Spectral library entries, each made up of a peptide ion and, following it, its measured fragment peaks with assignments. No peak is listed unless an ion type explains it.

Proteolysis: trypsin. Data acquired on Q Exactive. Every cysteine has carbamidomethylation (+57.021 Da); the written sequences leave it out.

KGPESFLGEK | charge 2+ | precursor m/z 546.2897
101.108 (0.041) a1
102.055 (0.051) E immonium
120.081 (0.056) F immonium
129.102 (1.000) y1-H2O
130.086 (0.251) y1-NH3
147.113 (0.302) y1
169.097 (0.042) b2-NH3
186.124 (0.049) b2
258.145 (0.047) y2-H2O
284.124 (0.034) internal-GPE
333.177 (0.180) y3
446.259 (0.106) y4
453.733 (0.106) y8²⁺
537.778 (0.183) parent-NH3²⁺
593.320 (0.034) y5
646.325 (0.041) b6
680.365 (0.190) y6
759.389 (0.044) b7
809.400 (0.047) y7
906.461 (0.200) y8
945.464 (0.060) b9
946.452 (0.049) y9-NH3
963.476 (0.604) y9
Reliability: confident

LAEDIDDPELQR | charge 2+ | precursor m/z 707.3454
157.134 (0.352) a2
175.120 (0.156) y1
185.129 (0.305) b2
429.200 (0.107) b4
642.357 (1.000) y5
872.415 (0.382) y7
985.492 (0.122) y8
1100.531 (0.166) y9
Reliability: confident

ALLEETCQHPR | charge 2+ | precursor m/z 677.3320
110.072 (0.082) H immonium
157.134 (0.957) a2
175.118 (0.136) y1
185.128 (0.969) b2
215.139 (0.085) internal-LE-CO
227.174 (0.078) internal-LL
243.134 (0.307) internal-LE
272.171 (0.967) y2
298.213 (0.212) b3
409.230 (0.262) y3
519.729 (0.133) y8-H2O²⁺
528.733 (0.078) y8²⁺
537.288 (0.114) y4
585.271 (0.315) y9²⁺
697.317 (0.340) y5
798.366 (0.629) y6
910.388 (0.079) y7-NH3
927.409 (0.912) y7
1038.438 (0.133) y8-H2O
1056.448 (1.000) y8
1169.541 (0.660) y9
Reliability: confident